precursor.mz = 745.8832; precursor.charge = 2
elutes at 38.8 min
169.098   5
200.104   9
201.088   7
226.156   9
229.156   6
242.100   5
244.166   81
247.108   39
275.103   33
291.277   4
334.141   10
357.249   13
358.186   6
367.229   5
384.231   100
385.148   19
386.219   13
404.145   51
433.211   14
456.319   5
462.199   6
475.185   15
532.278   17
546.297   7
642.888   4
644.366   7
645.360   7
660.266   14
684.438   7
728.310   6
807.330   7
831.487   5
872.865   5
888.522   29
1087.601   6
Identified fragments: {"244.166": "y2 +PK", "357.249": "y3 +I", "456.319": "y4 +V", "684.438": "y6 +EV", "831.487": "y7 +F", "888.522": "y8 +G", "1087.601": "y10 +AQ", "275.103": "b2 +(-17.03)-QY", "404.145": "b3 +E", "475.185": "b4 +A", "660.266": "b6 +QG", "807.330": "b7 +F", "226.156": "y2-H2O", "247.108": "a2", "200.104": "internal AQ", "201.088": "internal EA", "334.141": "internal GFE", "433.211": "internal GFEV", "462.199": "internal QGFE"}
Proposed peptide: (-17.03)-QYEAQGFEVVIPK [almost certain]
Modifications: cyclisation to pyroglutamate on the N-terminus; Calculated monoisotopic mass: 1489.7453 Da; Precursor error: +4.4 ppm; Matched intensity: 63%; Bonds covered: 9 of 12; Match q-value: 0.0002; From protein: Thiosulfate-binding protein (cysP, P16700); Taxon: Escherichia coli; Order taken from the database: Q1-Y2, E8-V9, P12-K13

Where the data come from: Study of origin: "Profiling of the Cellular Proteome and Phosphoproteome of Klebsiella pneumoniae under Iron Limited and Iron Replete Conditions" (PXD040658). Organism of origin: Escherichia coli. The study profiles the total proteome and phosphoproteome of Klebsiella pneumoniae grown in iron-limited versus iron-replete M9 minimal medium to understand responses to nutrient limitation. Cultures were grown in quadruplicate, and phosphopeptides were enriched from digested cell lysates. Experimental condition: strain: ATCC 700721; material: cells; treatment: iron replete (10 µM FeSO4); medium: M9 minimal medium; extract: phosphopeptide enrichment (TiO2). Proteins were proteolysed with trypsin. Spectra were recorded on Orbitrap Exploris 240 using HCD fragmentation.